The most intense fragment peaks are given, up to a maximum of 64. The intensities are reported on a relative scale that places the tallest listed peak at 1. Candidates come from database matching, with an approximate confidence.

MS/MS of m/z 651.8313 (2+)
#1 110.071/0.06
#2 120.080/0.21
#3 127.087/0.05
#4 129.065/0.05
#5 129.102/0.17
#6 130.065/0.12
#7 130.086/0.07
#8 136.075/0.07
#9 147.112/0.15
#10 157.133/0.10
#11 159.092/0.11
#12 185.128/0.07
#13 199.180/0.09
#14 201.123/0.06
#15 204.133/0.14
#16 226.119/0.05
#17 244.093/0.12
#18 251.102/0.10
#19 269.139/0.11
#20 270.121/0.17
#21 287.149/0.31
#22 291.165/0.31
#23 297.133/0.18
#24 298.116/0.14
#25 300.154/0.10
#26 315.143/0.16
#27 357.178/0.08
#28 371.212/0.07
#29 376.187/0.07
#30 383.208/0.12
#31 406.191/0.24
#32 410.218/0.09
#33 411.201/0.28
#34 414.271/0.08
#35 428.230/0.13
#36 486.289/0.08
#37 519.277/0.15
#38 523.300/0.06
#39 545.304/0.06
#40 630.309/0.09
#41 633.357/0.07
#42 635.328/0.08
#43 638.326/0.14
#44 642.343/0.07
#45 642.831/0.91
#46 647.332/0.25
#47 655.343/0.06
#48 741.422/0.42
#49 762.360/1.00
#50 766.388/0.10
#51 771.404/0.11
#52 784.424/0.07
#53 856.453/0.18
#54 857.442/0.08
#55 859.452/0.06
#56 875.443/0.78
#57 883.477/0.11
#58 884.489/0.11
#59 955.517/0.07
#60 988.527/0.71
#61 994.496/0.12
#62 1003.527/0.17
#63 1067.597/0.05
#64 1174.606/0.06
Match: QWLIDQIDSGK (probable)
Calculated mass: 1301.6616 Da; Explained intensity: 67%; Bonds covered: 10 of 10; Neutral mass: 1301.648 Da; Stretches of unproven order: none
Peaks accounted for: y7 (762.360); parent-H2O 2+ (642.831); y8 (875.443); y9 (988.527); a2 (287.149); y3 (291.165); b3-NH3 (411.201); y6 (647.332); y4 (406.191); b2-H2O (297.133); y1-H2O (129.102); b2 (315.143); y1 (147.112); y5 (519.277); b2-NH3 (298.116); b5-H2O (638.326); y2 (204.133); b3 (428.230); b8-H2O (994.496); int(DQ) (244.093); immonium W (159.092); b6-H2O (766.388); b3-H2O (410.218); y6-NH3 (630.309); y8-H2O (857.442); int(IDQ) (357.178); y1-NH3 (130.086); b4-H2O (523.300); y10 (1174.606)

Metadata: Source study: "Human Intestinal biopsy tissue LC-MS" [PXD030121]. Sample from Homo sapiens. Conditions of this sample: material: colon biopsy tissue; clinical group: severe ulcerative colitis; treatment: none (no infliximab history). The sample was digested using trypsin. The peptide ions were fragmented by HCD; the mass spectrometer was Orbitrap Exploris 480.